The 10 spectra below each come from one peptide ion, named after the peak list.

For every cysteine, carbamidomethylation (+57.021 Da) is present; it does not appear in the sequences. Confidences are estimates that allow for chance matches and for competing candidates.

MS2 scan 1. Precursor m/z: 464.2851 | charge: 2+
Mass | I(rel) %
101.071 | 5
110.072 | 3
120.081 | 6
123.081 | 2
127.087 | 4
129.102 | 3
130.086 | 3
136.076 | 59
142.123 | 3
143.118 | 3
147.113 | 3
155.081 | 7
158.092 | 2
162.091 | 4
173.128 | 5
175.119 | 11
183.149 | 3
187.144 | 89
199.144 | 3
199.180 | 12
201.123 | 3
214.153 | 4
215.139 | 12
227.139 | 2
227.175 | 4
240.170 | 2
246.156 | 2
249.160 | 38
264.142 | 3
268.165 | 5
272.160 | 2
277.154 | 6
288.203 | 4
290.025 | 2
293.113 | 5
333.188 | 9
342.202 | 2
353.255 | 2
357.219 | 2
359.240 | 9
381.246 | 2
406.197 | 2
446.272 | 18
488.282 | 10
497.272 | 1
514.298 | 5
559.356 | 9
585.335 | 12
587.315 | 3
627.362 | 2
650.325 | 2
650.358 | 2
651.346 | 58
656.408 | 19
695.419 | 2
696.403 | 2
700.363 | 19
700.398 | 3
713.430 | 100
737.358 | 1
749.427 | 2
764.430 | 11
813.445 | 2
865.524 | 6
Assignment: TIGPILASR [99%]
Chemical formula: C41H74N12O12
Monoisotopic mass: 926.5549 Da
Matched peaks:
mz,ion
713.430,y7
187.144,a2
656.408,y6
446.272,y4
215.139,b2
199.180,internal-IL-28
175.119,y1
333.188,y3
559.356,y5
155.081,internal-GP
268.165,internal-IGP
127.087,internal-GP-28
227.175,internal-IL
357.219,y7(2+)
158.092,y1-17
381.246,internal-IGPI
272.160,b3
696.403,y7-17
695.419,y7-18

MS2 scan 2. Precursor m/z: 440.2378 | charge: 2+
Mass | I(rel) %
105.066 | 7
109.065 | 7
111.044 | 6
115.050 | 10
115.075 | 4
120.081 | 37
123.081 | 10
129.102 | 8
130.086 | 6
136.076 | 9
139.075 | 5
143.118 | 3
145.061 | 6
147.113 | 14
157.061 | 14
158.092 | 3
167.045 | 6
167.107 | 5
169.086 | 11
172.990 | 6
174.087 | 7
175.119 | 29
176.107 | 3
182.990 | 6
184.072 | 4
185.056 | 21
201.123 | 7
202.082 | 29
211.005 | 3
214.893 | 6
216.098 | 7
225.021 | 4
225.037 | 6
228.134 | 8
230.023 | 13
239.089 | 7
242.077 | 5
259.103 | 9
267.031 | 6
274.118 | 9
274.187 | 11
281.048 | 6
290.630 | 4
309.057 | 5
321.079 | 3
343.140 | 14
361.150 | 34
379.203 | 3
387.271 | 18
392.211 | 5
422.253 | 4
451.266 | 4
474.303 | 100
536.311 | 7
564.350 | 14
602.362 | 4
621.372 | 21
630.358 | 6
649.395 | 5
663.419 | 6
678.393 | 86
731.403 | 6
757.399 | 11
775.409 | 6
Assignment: SNGFSLVR [99%]
Chemical formula: C38H62N12O12
Monoisotopic mass: 878.4610 Da
Matched peaks:
mz,ion
474.303,y4
678.393,y6
120.081,F immonium
202.082,b2
175.119,y1
621.372,y5
185.056,b2-17
387.271,y3
274.187,y2
259.103,b3
201.123,internal-SL
174.087,a2
775.409,y7-17
242.077,b3-17
184.072,b2-18
158.092,y1-17

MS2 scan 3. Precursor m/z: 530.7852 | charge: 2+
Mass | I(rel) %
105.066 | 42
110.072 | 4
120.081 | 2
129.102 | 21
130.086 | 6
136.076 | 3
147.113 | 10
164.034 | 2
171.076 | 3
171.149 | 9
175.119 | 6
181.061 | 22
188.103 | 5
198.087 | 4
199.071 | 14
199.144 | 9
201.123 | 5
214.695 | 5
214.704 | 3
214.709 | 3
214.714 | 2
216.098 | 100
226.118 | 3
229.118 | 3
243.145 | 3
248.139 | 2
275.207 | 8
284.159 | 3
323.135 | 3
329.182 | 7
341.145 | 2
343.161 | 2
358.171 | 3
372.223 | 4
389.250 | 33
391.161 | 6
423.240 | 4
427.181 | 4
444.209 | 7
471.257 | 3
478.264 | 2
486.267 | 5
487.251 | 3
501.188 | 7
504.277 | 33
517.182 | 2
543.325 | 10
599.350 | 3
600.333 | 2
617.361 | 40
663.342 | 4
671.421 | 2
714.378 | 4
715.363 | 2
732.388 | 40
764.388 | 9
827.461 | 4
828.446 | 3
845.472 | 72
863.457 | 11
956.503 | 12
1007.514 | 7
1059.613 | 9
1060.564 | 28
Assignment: SQLDIN[Deamidated]NKK [98%]
Chemical formula: C44H77N13O17
Monoisotopic mass: 1059.5560 Da
Matched peaks:
mz,ion
216.098,b2
845.472,y7
617.361,y5
732.388,y6
389.250,y3
504.277,y4
1060.564,precursor
129.102,y1-18
199.071,b2-17
956.503,y8-17
147.113,y1
275.207,y2
329.182,b3
444.209,b4
130.086,y1-17
201.123,internal-LD-28
188.103,a2
486.267,y4-18
827.461,y7-18
427.181,b4-17
198.087,b2-18
372.223,y3-17
714.378,y6-18
423.240,y7(2+)
487.251,y4-17
243.145,internal-NK
229.118,internal-LD
471.257,internal-IN[Deamidated]NK
828.446,y7-17
358.171,internal-N[Deamidated]NK
478.264,y8-18(2+)
600.333,y5-17
343.161,internal-IN[Deamidated]N
715.363,y6-17

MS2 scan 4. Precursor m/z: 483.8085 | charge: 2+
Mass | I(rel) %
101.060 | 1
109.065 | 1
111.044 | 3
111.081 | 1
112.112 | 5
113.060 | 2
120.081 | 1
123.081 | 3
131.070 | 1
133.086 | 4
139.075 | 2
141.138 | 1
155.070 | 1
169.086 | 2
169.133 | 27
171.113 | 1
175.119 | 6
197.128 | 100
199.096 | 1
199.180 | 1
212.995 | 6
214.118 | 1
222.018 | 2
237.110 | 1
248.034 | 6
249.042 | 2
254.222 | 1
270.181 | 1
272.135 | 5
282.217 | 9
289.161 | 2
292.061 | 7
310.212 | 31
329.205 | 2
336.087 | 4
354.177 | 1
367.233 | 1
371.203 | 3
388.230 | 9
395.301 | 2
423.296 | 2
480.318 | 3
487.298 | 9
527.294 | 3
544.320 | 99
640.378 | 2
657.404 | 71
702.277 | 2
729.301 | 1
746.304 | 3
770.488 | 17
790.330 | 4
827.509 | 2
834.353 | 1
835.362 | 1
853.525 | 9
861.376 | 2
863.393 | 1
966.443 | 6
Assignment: [Delta:H(2)C(2)]-LGIIGVVNR [85%]
Monoisotopic mass: 965.6022 Da
Matched peaks:
mz,ion
197.128,b2
544.320,y5
657.404,y6
310.212,b3
169.133,a2
770.488,y7
487.298,y4
282.217,a3
388.230,y3
175.119,y1
272.135,y2-17
112.112,a1
480.318,b5
527.294,y5-17
371.203,y3-17
827.509,y8
640.378,y6-17
289.161,y2
423.296,b4
395.301,a4
329.205,y6(2+)
270.181,internal-IGV
214.118,internal-VN
171.113,internal-GI

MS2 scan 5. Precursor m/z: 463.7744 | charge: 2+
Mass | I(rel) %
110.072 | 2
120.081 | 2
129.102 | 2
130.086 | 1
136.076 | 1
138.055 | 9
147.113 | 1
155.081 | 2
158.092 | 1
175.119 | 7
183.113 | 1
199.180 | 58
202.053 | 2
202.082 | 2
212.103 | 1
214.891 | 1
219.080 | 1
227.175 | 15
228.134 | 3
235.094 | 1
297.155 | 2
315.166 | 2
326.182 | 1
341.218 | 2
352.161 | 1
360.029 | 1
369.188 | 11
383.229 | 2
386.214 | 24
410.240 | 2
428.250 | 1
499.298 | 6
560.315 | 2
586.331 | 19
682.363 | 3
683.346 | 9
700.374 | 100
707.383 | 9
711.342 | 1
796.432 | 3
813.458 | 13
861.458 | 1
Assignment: IINSLPNR [99%]
Chemical formula: C40H71N13O12
Monoisotopic mass: 925.5345 Da
Matched peaks:
mz,ion
700.374,y6
199.180,a2
386.214,y3
586.331,y5
227.175,b2
813.458,y7
369.188,y3-17
683.346,y6-17
175.119,y1
499.298,y4
682.363,y6-18
796.432,y7-17
228.134,internal-IN
410.240,b4-18
315.166,internal-INS
297.155,internal-INS-18
202.082,internal-NS
341.218,b3
428.250,b4
212.103,internal-PN
158.092,y1-17

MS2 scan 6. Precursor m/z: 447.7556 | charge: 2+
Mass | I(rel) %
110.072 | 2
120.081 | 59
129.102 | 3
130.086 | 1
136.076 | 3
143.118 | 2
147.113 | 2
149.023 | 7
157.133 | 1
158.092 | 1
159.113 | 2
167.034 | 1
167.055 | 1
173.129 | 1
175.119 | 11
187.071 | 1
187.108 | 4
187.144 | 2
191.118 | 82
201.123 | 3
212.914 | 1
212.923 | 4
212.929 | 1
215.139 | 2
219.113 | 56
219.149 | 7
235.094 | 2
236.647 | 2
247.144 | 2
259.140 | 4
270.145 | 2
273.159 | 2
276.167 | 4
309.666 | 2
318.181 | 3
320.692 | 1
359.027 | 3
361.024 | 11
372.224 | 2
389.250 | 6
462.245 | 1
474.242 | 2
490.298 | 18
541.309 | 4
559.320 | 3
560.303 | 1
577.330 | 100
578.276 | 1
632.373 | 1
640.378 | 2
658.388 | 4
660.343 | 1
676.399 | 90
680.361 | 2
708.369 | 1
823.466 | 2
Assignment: AFVSTLTR [99%]
Chemical formula: C40H67N11O12
Monoisotopic mass: 893.4971 Da
Matched peaks:
mz,ion
577.330,y5
676.399,y6
191.118,a2
120.081,F immonium
219.113,b2
490.298,y4
175.119,y1
219.149,internal-FV-28
389.250,y3
259.140,y2-17
658.388,y6-18
187.108,internal-VS
276.167,y2
318.181,b3
559.320,y5-18
159.113,internal-VS-28
823.466,y7
236.647,y4-18(2+)
247.144,internal-FV
372.224,y3-17
215.139,internal-TL
187.144,internal-TL-28
560.303,y5-17
158.092,y1-17

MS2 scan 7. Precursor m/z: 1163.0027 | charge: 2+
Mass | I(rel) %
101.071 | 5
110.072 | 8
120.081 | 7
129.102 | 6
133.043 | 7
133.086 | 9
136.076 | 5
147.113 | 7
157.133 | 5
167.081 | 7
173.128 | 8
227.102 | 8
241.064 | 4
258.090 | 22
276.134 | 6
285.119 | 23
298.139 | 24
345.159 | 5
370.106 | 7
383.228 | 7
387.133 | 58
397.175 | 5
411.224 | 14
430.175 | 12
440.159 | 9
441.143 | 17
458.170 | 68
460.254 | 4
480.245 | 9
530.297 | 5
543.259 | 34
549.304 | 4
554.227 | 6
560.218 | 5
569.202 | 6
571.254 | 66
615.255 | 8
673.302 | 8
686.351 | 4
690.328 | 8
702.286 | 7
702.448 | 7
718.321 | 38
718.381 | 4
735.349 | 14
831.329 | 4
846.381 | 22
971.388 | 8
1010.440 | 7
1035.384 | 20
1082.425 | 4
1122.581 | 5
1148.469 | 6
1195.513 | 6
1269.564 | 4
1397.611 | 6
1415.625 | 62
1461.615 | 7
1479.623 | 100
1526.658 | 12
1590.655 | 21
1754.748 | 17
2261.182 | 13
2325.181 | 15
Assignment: CPEALFQPSFLGM[Oxidation]ESCGIHE [99%]
Chemical formula: C100H149N25O33S3
Monoisotopic mass: 2323.9912 Da
Matched peaks:
mz,ion
1479.623,y13
458.170,b4
571.254,b5
1415.625,y13-64
387.133,b3
718.321,b6
543.259,a5
298.139,internal-PEA
285.119,y2
846.381,b7
258.090,b2
1590.655,y14-17
1035.384,y9
1754.748,y15
411.224,internal-PEAL
430.175,a4
440.159,b4-18
971.388,y9-64
227.102,internal-PE
110.072,H immonium
690.328,a6
615.255,y5
133.043,a1
120.081,F immonium
702.286,y6
1461.615,y13-18
276.134,internal-FQ
1148.469,y10
101.071,Q immonium
460.254,internal-ALFQ
686.351,internal-PEALFQ
831.329,y7

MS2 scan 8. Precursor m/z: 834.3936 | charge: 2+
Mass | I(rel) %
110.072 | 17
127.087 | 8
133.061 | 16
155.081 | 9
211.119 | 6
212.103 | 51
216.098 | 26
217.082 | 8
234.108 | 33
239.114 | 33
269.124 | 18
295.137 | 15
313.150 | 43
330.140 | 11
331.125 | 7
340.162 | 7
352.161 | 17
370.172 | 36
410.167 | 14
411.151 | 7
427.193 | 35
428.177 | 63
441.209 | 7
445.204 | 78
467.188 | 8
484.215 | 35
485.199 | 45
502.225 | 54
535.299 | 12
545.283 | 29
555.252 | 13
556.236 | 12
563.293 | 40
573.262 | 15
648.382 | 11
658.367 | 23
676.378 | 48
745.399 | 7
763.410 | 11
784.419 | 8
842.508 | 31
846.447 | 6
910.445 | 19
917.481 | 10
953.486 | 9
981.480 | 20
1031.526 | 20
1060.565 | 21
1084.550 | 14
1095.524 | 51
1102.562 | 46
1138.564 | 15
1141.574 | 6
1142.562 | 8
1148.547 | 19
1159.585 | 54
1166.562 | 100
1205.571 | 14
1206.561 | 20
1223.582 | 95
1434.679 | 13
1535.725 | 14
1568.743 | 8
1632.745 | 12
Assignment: HTGPGILSM[Oxidation]ANAGPNTN [99%]
Chemical formula: C68H110N22O25S
Monoisotopic mass: 1666.7733 Da
Matched peaks:
mz,ion
1166.562,b12
1223.582,b13
445.204,y4
428.177,y4-17
1159.585,b13-64
502.225,y5
1095.524,b11
212.103,internal-PN
676.378,b7
1102.562,b12-64
485.199,y5-17
313.150,internal-PNT
563.293,b6
370.172,internal-GPNT
484.215,y5-18
427.193,y4-18
239.114,b2
234.108,y2
545.283,b6-18
216.098,y2-18
658.367,b7-18
981.480,b10
1031.526,b11-64
1206.561,b13-17
1148.547,b12-18
910.445,b9
269.124,internal-GPN
110.072,H immonium
133.061,y1
573.262,y6
1138.564,a12
1205.571,b13-18
1535.725,b16
1434.679,b15
555.252,y6-18
535.299,a6
556.236,y6-17
648.382,a7
763.410,b8
330.140,y3-18
917.481,b10-64
155.081,internal-GP
953.486,a10
217.082,y2-17
127.087,internal-GP-28
340.162,internal-NAGP
745.399,b8-18
331.125,y3-17
846.447,b9-64
211.119,a2

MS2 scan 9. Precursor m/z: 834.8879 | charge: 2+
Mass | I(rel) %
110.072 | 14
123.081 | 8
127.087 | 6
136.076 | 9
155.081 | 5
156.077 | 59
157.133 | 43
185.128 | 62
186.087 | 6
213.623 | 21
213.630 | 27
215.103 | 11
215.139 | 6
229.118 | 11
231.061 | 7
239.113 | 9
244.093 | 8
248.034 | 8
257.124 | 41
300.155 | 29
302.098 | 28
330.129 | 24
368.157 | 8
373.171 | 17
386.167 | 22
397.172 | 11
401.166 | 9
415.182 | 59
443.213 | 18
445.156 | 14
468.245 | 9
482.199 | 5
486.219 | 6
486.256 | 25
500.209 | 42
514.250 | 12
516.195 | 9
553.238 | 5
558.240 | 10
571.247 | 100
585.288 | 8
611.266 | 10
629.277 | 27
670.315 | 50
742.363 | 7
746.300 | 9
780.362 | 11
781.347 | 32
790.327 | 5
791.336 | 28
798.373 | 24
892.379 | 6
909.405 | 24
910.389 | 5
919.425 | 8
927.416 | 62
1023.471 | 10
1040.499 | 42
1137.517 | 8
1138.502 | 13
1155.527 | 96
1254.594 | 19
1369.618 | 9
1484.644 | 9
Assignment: LADDVDLEQVANETH [99%]
Chemical formula: C69H109N19O29
Monoisotopic mass: 1667.7639 Da
Matched peaks:
mz,ion
571.247,y5
1155.527,y10
185.128,b2
927.416,y8
415.182,b4
156.077,y1
670.315,y6
157.133,a2
1040.499,y9
500.209,y4
257.124,y2
781.347,y7-17
300.155,b3
302.098,internal-ADD
629.277,b6
486.256,a5
798.373,y7
909.405,y8-18
330.129,internal-DDV
386.167,y3
1254.594,y11
443.213,internal-DVDL
110.072,H immonium
445.156,internal-DDVD
1138.502,y10-17
514.250,b5
780.362,y7-18
215.103,internal-DV
397.172,b4-18
229.118,internal-DL
1023.471,y9-17
611.266,b6-18
401.166,internal-ADDV
239.113,y2-18
1369.618,y12
1484.644,y13
244.093,internal-NE
368.157,y3-18
1137.517,y10-18
742.363,b7
231.061,internal-DD
486.219,internal-DLEQ
186.087,internal-AN
482.199,y4-18
553.238,y5-18
910.389,y8-17

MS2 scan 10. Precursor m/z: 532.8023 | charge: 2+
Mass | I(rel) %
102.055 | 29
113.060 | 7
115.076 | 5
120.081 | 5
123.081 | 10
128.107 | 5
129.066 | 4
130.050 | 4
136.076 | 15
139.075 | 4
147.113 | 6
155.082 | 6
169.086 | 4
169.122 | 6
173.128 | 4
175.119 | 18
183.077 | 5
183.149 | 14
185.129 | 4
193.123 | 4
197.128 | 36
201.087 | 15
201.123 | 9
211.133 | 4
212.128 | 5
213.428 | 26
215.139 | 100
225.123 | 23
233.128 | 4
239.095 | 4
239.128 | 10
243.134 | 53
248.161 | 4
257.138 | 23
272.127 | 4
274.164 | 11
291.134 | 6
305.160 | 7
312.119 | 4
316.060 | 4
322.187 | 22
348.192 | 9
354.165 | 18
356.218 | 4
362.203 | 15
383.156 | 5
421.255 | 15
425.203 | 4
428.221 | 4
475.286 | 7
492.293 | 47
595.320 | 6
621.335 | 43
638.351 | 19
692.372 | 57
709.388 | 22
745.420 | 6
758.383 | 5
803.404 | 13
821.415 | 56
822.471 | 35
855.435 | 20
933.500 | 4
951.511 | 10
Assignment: IELAYINTK [99%]
Chemical formula: C49H81N11O15
Monoisotopic mass: 1063.5914 Da
Matched peaks:
mz,ion
215.139,a2
243.134,b2
822.471,y7
102.055,E immonium
225.123,b2-18
709.388,y6
638.351,y5
136.076,Y immonium
362.203,y3
951.511,y8
348.192,internal-LAY
475.286,y4
147.113,y1
185.129,internal-LA
933.500,y8-18
248.161,y2
356.218,b3

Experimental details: Species: Homo sapiens. The peptides result from digestion with trypsin. Instrument: Q Exactive HF. Multiply charged fragments may be listed at their singly charged m/z, since the data were charge-deconvoluted.